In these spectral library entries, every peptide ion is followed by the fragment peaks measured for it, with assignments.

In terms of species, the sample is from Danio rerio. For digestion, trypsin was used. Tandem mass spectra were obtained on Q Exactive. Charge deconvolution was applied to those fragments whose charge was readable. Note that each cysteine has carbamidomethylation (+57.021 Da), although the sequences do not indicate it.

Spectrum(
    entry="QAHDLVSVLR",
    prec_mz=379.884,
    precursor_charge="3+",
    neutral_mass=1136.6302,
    mz_values=np.array([474.30,435.16,175.12,288.20,143.12,136.08,110.07,129.10,565.27,271.18,434.18,452.19,159.11,387.27,573.37,548.24,520.25,284.06,253.09,120.08,187.11,537.28,102.13,320.13,147.11,547.26,158.09,267.03,141.10,619.32,217.59,201.12,171.11,249.16,801.48,156.11,260.20,116.07,173.13,686.45,385.25,130.09,218.08,484.33,647.39,226.60,498.34,159.09,646.36,324.13,185.16,209.10,794.41,292.14,366.18,557.36,319.15,260.14,602.38,102.06,337.16,361.24,456.30,182.09]),
    intensity_values=np.array([999,498,491,379,270,246,209,194,177,175,171,171,168,160,158,154,140,130,122,113,104,101,99,97,97,97,93,74,73,72,68,64,59,57,57,56,55,55,52,47,45,45,45,44,44,42,41,38,38,35,35,34,33,32,32,31,31,30,29,29,28,25,24,23]),
    ion=["y4","b4-NH3","y1","y2","","","imm. H","","b5","y2-NH3","b4-H2O","b4","internal VS-CO","y3","y5","b5-NH3","","","internal HD","","internal VS","a5","","b3-NH3","","b5-H2O","y1-NH3","","","","b4-H2O++","","","","y7","","","","","y6","","","b4-NH3++","","","b4++","","","","internal AHD","","internal AH","","","internal HDL","","b3-H2O","","","","b3","","y4-H2O","b2-H2O"]
)
Estimated probability: 99%

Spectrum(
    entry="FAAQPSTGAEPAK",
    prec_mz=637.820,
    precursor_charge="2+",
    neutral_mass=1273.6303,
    mz_values=np.array([857.44,219.11,120.08,191.12,315.20,200.10,290.15,307.18,101.07,543.24,967.48,968.47,760.38,271.14,129.10,147.11,673.35,183.08,143.08,1056.54,572.31,418.21,839.42,136.08,129.07,110.07,444.24,130.09,1057.52,239.11,185.09,175.12,169.10,1226.59,390.21,299.13,426.23,525.23,245.13,115.09,711.34,218.15,869.45,143.12,155.08,171.08,1127.55,127.09,438.21,141.10,172.11,616.60,875.39,507.22,717.36,171.11,246.18,157.10,436.18,160.11]),
    intensity_values=np.array([999,442,238,225,199,158,155,153,109,102,87,76,65,65,62,62,47,47,40,39,38,37,34,28,26,26,25,25,25,23,23,23,22,20,19,19,18,18,17,17,16,16,15,15,14,14,14,14,13,13,13,13,12,12,12,12,12,11,11,10]),
    ion=["y9","b2","imm. F","a2","y3","internal AQ","b3","","imm. Q","internal PSTGAE","y10-H2O","y10-NH3","y8","internal AAQ","y1-H2O","y1","y7","","internal AA","y11","y6","b4","y9-H2O","","internal GA","","y4","y1-NH3","","","internal PS","","internal PA","","a4","","y4-H2O","","","internal AA-CO","","y2","","","","","","","","internal PA-CO","internal AQ-CO","","","","","","","internal PS-CO","",""]
)
Estimated probability: 99%

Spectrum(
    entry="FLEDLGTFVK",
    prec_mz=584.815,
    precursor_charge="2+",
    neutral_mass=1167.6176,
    mz_values=np.array([120.08,233.16,908.47,779.43,261.16,551.32,664.40,147.11,890.45,1021.55,136.08,215.14,393.25,130.09,246.18,129.10,237.12,358.16,159.11,614.35,494.30,103.05,836.36,110.07,145.06,102.05,211.14,645.29,200.18,900.37,201.12,265.12,254.63,581.82,306.14,162.47,380.48,123.42,139.86,178.47,197.13]),
    intensity_values=np.array([999,607,396,169,146,111,105,90,83,82,54,50,45,42,41,38,33,30,25,25,25,23,23,21,17,17,16,14,14,14,13,13,12,12,12,11,11,11,11,11,11]),
    ion=["imm. F","a2","y8","y7","b2","y5","y6","y1","","y9","","","y3","y1-NH3","y2","y1-H2O","","internal LED","","","y4","","","","","imm. E","","","","","","","","","internal GTF","","","","","",""]
)
Estimated probability: 99%

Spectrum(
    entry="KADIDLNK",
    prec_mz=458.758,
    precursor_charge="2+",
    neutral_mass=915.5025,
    mz_values=np.array([129.10,898.50,674.38,215.14,147.11,197.13,260.20,130.09,788.41,916.51,102.06,159.11,226.12,328.69,285.13,422.71,632.32,416.30,175.12,199.14,187.11,545.34,656.37,261.16,729.38,315.20,394.24,717.38,690.37,747.37,415.18,730.40,110.07,374.24,315.17,141.10,166.06,257.14,268.11,204.13,303.21,533.26,543.28,298.14,244.13,229.12,115.09,450.74,932.47,388.96,385.20,136.08,507.07,619.31,333.18,183.11,716.12,225.12,683.38,209.09,639.31,628.34,153.45,120.08]),
    intensity_values=np.array([999,524,474,421,385,370,301,275,269,242,221,192,181,175,164,156,147,147,138,134,124,124,119,104,102,101,97,96,95,94,88,84,82,79,79,73,71,71,67,59,58,56,54,53,49,49,46,46,45,42,41,40,40,39,38,38,38,38,37,35,35,34,33,33]),
    ion=["y1-H2O","","","","y1","","","y1-NH3","y7","parent","","","","b6++","","","","","","","","","b6","y2","","","","y6","","","internal ADID","","","y3","b3","","","","","","","","b5","b3-NH3","y2-NH3","","","","","","","","","","","b2-NH3","","","","","","","",""]
)
Estimated probability: 99%

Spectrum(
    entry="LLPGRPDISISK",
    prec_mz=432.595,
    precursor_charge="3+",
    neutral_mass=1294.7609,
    mz_values=np.array([284.06,1069.60,199.18,267.03,234.14,723.38,120.08,129.10,523.26,147.11,705.37,136.08,808.47,130.09,836.46,159.11,227.17,972.55,269.00,589.36,175.12,216.13,636.34,149.07,110.07,603.31,750.37,311.18,249.12,864.56,267.00,173.13,923.49,1051.58,141.10,201.12,233.16,653.37,165.05,286.05,296.06,249.16,547.35,905.48,347.23,500.28,235.11,133.08,202.11,564.28,389.25,434.26,102.06,341.08,506.28,205.08,187.11,159.09,588.37,941.50,1091.59,686.36,425.26,199.11]),
    intensity_values=np.array([999,806,388,280,224,220,188,184,181,156,129,115,113,112,110,103,90,88,84,84,69,66,65,61,55,51,51,50,41,41,40,40,39,36,35,35,34,33,32,29,27,27,27,27,26,26,25,25,25,23,22,21,21,20,20,20,19,19,19,19,17,17,17,16]),
    ion=["","y10","a2","","y2","","","y1-H2O","internal PGRPD","y1","","","","y1-NH3","","","b2","y9","","","","y2-H2O","internal PGRPDI","","","","","internal PGR","","","","","","y10-H2O","","","","","","","","","y5","","y3","","","","","","","y4","","","","","","","","","","","",""]
)
Estimated probability: 99%